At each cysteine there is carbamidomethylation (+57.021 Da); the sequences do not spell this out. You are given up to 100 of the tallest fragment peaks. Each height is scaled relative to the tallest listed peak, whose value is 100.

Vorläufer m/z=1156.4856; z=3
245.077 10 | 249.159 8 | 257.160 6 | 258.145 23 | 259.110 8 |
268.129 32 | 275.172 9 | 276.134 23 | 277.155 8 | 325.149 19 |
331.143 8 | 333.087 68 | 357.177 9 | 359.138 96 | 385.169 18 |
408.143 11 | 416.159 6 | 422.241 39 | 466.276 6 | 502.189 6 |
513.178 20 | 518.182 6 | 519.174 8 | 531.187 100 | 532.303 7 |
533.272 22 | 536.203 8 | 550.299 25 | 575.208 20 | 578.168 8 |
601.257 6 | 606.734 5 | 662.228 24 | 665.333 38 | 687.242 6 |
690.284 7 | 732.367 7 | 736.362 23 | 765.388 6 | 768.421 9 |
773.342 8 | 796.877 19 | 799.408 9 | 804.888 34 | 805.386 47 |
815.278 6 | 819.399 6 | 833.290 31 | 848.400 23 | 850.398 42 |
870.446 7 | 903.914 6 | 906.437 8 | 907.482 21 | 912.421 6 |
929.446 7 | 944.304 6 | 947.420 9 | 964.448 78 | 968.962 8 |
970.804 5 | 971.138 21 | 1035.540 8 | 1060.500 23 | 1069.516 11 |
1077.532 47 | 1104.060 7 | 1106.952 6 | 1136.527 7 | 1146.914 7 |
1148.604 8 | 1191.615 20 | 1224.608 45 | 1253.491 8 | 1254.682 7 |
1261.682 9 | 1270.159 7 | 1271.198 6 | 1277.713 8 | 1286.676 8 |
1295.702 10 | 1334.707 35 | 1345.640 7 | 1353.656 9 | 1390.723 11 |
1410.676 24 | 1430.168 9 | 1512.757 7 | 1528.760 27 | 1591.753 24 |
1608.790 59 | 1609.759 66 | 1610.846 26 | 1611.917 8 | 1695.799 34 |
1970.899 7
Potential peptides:
  (fo)-GLCGDMNGEQYDEFQSPTGEFLNNADQFQK - fairly high, 90%
PTMs: formylation on the N-terminus | Elemental formula: C147H211N39O55S2 | Calculated monoisotopic mass: 3466.4354 Da | Mass error: -0.1 ppm | Bonds covered: 19 of 29 | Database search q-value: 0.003 | Species: Nematostella vectensis | Order taken from the database: G1-C3, N7-G8, E9-F14, P17-T18, Q29-K30
Peak assignments:
245.08	int(DE)
257.16	y2-H2O
258.15	y2-NH3
275.17	y2
276.13	int(FQ)
331.14	a3
333.09	int(CGD)
359.14	b3
408.14	int(YDE)
416.16	b4
422.24	y3
513.18	b5-H2O
531.19	b5
533.27	y4-NH3
550.30	y4
662.23	b6
665.33	y5
736.36	y6
804.89	y14++
805.39	y14++ M+1
815.28	b8-H2O
833.29	b8
848.40	y15++
850.40	y7
903.91	y16-NH3++
912.42	y16++
947.42	y8-NH3
964.45	y8
1060.50	y9-NH3
1077.53	y9
1224.61	y10
1353.66	y11
1410.68	y12
1591.75	y14-NH3
1695.80	y15

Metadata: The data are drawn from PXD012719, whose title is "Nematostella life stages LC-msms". The analysed material came from Nematostella vectensis. Protein cleavage by trypsin. Fragment spectra were generated by HCD and measured on Q Exactive.